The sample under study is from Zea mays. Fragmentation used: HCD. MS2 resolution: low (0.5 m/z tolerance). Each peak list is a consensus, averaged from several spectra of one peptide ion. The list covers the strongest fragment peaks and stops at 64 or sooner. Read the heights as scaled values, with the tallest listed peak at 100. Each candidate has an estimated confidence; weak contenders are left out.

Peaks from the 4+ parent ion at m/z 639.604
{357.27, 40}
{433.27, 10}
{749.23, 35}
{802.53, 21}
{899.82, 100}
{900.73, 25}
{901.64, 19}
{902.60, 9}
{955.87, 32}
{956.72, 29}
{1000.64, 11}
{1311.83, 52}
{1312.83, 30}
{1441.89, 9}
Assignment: IVDDTTISVDGKPITVVSSRDPLK
Conf.: 0.90
Runners-up: -
Explained intensity: 76%
Bond coverage: 6 of 23
Order not fixed by the main ion series: I1-I7, S8-D10, G11-K12, P13-T15, S18-D21, P22-K24
Peak assignments: y3 = 357.27 | y7 = 802.53 | y9 = 1000.64 | y12 = 1311.83 | y14^2+ = 749.23 | y17^2+ = 899.82 | y18^2+ or b19-18^2+ = 955.87 | y12 13C = 1312.83